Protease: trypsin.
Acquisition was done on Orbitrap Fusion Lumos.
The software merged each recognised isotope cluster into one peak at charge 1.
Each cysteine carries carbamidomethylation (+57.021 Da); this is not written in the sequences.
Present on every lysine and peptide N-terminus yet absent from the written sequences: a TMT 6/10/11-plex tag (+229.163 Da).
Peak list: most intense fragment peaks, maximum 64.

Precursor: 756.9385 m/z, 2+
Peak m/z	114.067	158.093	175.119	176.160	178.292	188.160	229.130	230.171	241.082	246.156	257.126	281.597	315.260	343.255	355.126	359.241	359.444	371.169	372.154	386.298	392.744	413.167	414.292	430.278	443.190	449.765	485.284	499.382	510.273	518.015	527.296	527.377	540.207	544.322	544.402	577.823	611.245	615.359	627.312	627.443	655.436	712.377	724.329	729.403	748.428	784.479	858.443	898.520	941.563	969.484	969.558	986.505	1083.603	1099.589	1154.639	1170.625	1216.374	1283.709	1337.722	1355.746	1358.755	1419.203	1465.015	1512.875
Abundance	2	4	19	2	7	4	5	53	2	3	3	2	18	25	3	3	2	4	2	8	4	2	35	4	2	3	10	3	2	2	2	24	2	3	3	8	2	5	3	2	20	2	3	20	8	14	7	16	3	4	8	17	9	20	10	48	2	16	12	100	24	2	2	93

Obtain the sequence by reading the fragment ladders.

From precursor m/z 756.9385 and charge 2+, the neutral mass comes to 1511.862 Da.

y series (read from the C-terminus; start 19.018, water plus a proton):
y1 175.119: +156.101 = R
y2 246.156: +71.037 = A
y3 359.241: +113.085 = L/I
y4 430.278: +71.037 = A
y5 544.322: +114.044 = N
y6 615.359: +71.037 = A
y7 729.403: +114.044 = N
y8 858.443: +129.040 = E
y9 986.505: +128.062 = Q
y10 1099.589: +113.084 = L/I
y11 1170.625: +71.036 = A
Interval from the last y ion to the full peptide (MH+): 342.24 = L/I with the terminal +229.16

In the b series, reading runs from the N-terminus and begins at a proton (1.007):
b1 343.255: +342.248 = L/I with the terminal +229.16
b2 414.292: +71.037 = A
b3 527.377: +113.085 = L/I
b4 655.436: +128.059 = Q
b5 784.479: +129.043 = E
b6 898.520: +114.041 = N
b7 969.558: +71.038 = A
b8 1083.603: +114.045 = N
b9 1154.639: +71.036 = A
Last b ion to MH+ minus water: 340.22 = a stretch of undetermined residues

The peptide assignment is LAIQENANALAR, for which the calculated mass is 1511.862 Da. Telling L from I takes more than these masses.

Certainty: 99%
Labelled peaks:
175.119: y1
246.156: y2
359.241: y3
430.278: y4
544.322: y5
615.359: y6
729.403: y7
858.443: y8
986.505: y9
1099.589: y10
1170.625: y11
343.255: b1
414.292: b2
527.377: b3
655.436: b4
784.479: b5
898.520: b6
969.558: b7
1083.603: b8
1154.639: b9
158.093: y1-NH3
229.130: y2-NH3
527.296: y5-NH3
712.377: y7-NH3
969.484: y9-NH3
315.260: a1
386.298: a2
499.382: a3
627.443: a4
941.563: a7
748.428: precursor-NH3++
1512.875: precursor
257.126: ANA internal
371.169: NANA internal
372.154: QEN internal
443.190: QENA internal
230.171: intact tag